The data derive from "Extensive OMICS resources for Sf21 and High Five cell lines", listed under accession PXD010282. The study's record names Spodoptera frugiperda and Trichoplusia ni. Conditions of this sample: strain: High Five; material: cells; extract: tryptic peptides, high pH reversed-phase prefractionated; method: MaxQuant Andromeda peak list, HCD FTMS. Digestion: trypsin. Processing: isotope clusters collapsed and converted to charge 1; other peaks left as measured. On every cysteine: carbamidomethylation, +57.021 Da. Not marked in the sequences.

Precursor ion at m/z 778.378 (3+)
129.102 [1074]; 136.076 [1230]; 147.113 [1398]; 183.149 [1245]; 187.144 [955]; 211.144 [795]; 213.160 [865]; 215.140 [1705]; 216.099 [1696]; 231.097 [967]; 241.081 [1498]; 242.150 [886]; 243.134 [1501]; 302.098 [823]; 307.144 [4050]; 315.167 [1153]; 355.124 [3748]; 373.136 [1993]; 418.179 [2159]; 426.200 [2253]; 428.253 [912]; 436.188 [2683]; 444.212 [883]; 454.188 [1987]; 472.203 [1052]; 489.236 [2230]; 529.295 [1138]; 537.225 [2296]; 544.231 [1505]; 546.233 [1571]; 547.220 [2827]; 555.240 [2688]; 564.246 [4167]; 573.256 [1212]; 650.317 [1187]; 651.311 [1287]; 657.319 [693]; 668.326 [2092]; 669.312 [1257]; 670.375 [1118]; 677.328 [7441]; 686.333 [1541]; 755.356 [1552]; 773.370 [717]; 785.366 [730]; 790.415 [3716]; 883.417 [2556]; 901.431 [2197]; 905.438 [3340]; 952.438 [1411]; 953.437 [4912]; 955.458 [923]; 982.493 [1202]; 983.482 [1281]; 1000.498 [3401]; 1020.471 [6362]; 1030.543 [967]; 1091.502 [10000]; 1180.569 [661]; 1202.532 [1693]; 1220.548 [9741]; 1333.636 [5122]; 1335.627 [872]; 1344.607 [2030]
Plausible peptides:
1) EENVTLSQVLEADDILQECK: 99%
PTMs: only the fixed ones; Calculated mass: 2332.1104 Da; Order taken from the database: E1-N3
Fragment matches:
1091.502,y9
1220.548,y10
677.328,y5
1020.471,y8
1333.636,y11
564.246,y4
307.144,y2
355.124,b3-H2O
790.415,y6
1000.498,b9
905.438,y7
547.220,y4-NH3
555.240,b5-H2O
436.188,y3
883.417,b8-H2O
901.431,b8
418.179,y3-H2O
668.326,b6-H2O
373.136,b3
215.140,int. TL
216.099,int. SQ
1202.532,y10-H2O
546.233,y4-H2O
755.356,b7-H2O
686.333,b6
243.134,int. LE
241.081,b2-H2O
147.113,y1
983.482,b9-NH3
669.312,b6-NH3
573.256,b5
982.493,b9-H2O
315.167,int. NVT
129.102,y1-H2O
472.203,b4
231.097,a2
187.144,int. TL-CO
428.253,int. NVTL
242.150,int. LQ
444.212,a4
213.160,int. VL
302.098,int. ADD
773.370,b7